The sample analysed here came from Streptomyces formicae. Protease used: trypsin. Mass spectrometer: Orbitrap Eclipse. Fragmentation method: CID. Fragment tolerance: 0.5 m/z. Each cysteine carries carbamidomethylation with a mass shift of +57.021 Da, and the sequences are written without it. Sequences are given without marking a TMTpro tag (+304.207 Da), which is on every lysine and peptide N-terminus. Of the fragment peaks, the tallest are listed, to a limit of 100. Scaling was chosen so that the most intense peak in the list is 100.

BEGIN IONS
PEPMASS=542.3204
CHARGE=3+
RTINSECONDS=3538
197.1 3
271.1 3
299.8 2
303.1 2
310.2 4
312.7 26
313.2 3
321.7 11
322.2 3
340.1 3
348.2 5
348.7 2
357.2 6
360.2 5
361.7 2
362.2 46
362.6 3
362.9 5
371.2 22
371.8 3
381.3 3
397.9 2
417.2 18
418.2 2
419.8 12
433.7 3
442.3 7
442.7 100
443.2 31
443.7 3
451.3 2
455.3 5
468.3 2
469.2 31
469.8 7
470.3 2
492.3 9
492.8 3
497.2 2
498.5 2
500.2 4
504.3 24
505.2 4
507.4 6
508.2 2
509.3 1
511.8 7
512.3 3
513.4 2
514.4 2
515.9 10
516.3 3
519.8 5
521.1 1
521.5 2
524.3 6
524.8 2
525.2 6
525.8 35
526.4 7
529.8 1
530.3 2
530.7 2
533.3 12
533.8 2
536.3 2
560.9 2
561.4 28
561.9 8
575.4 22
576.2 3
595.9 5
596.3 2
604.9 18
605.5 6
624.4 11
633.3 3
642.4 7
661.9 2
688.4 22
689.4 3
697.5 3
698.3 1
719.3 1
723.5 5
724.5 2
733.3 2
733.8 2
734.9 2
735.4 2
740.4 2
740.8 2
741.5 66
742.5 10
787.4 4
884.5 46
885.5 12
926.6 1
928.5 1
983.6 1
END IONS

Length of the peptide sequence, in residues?
The peptide is 14 residues long.

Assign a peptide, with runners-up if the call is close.
* HVTVPVIASGGAGR 0.99

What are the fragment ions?
360.2 y4, 417.2 y5, 504.3 y6, 575.4 y7, 688.4 y8, 787.4 y9, 884.5 y10, 442.7 y10²⁺, 492.3 y11²⁺, 442.3 b1, 642.4 b3, 321.7 b3²⁺, 741.5 b4, 371.2 b4²⁺, 419.8 b5²⁺, 469.2 b6²⁺, 525.8 b7²⁺, 561.4 b8²⁺, 604.9 b9²⁺, 697.5 b12²⁺, 723.5 b4-H2O, 624.4 b3-H2O or b10-H2O²⁺, 418.2 y5 iso1, 505.2 y6 iso1, 576.2 y7 iso1, 689.4 y8 iso1, 724.5 b4-H2O iso1, 742.5 b4 iso1, 885.5 y10 iso1

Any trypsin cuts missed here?
None were missed.

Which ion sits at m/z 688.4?
The signal at m/z 688.4 is annotated y8: the last 8 residues (IASGGAGR), charge 1+.

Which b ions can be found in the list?
b1, b3, b4, b5, b6, b7, b8, b9 and b12.